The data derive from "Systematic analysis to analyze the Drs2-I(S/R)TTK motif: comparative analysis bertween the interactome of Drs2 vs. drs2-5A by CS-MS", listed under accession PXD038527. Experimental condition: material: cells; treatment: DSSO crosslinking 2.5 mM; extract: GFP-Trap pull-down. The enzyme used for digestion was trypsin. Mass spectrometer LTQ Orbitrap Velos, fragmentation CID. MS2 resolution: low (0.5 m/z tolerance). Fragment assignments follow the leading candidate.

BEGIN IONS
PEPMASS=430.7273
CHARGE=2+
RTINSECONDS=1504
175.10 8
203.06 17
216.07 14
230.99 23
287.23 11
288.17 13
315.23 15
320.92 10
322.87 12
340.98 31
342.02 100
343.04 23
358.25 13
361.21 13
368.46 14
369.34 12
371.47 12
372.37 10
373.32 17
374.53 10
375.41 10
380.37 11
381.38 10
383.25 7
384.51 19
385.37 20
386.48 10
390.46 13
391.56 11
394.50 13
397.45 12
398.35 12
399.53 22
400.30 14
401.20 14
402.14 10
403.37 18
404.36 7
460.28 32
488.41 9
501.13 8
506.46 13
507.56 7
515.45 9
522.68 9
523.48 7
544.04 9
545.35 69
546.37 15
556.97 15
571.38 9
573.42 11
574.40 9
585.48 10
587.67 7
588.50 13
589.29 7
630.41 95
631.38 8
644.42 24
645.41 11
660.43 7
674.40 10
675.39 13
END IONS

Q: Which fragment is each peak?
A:
y1: 175.10
y4: 460.28
y5: 573.42
y6: 630.41
b4-H2O: 383.25
a2: 203.06
b3 or y2: 288.17
y6 isotope: 631.38

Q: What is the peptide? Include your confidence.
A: ETGLDGIR
Assignment confidence: 95%

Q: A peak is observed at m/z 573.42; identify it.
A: Ion y5 is the peak at m/z 573.42: the last 5 residues (LDGIR), charge 1+.